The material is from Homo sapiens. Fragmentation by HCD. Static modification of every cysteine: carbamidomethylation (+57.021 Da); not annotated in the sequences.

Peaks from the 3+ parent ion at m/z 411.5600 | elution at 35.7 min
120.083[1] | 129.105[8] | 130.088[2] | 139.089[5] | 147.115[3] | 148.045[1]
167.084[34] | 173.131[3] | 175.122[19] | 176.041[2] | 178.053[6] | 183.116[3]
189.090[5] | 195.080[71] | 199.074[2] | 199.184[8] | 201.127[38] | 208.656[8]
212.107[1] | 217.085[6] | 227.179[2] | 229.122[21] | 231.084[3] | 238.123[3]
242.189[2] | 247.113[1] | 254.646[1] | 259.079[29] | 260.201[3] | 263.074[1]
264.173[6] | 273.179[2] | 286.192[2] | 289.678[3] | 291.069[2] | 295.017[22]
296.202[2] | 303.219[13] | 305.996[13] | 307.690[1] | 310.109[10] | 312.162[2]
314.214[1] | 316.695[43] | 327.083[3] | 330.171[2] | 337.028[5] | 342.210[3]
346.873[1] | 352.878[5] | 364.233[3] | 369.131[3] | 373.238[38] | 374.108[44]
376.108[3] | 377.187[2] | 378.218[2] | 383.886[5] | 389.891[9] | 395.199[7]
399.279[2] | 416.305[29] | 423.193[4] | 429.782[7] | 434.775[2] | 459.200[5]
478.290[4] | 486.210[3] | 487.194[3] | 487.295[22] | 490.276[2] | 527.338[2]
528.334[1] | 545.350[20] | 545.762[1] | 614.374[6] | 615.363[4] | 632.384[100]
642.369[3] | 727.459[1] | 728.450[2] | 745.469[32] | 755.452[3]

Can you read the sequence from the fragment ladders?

Neutral precursor mass: 1231.658 Da, from m/z 411.5600 at charge 3+.

Reading the y ions from the C-terminus, with water plus a proton (19.018) as the start:
y1 175.122: +156.104 = R
y2 303.219: +128.097 = K
y3 416.305: +113.086 = L/I
y4 545.350: +129.045 = E
y5 632.384: +87.034 = S
y6 745.469: +113.085 = L/I
Going from the last y ion to the whole peptide (MH+): 487.20 = an unassigned stretch

What the steps support is {487.20}LSELKR; they leave the rest open. L = Leu or Ile.

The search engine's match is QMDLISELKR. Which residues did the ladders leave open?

QMDL weighs 487.210, for the gap of 487.20.
Calculated mass 1231.659 Da; observed 1231.658 Da.

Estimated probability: 90%
Annotated peaks:
173.131 int. IS-CO
175.122 y1
183.116 int. IS-H2O
189.090 int. SE-CO
199.074 int. SE-H2O
199.184 int. LI-CO
201.127 int. IS
208.656 y3++
217.085 int. SE
227.179 int. LI
229.122 int. DL
242.189 int. LK
264.173 y4-H2O++
273.179 y4++
286.192 y2-NH3
296.202 int. LIS-H2O
303.219 y2
307.690 y5-H2O++
312.162 int. ISE-H2O
314.214 int. LIS
316.695 y5++
330.171 int. ISE
342.210 int. DLI
364.233 y6-H2O++
373.238 y6++
399.279 y3-NH3
416.305 y3
429.782 y7++
478.290 y8-H2O++
487.295 y8++
527.338 y4-H2O
545.350 y4
614.374 y5-H2O
632.384 y5
727.459 y6-H2O
728.450 y6-NH3
745.469 y6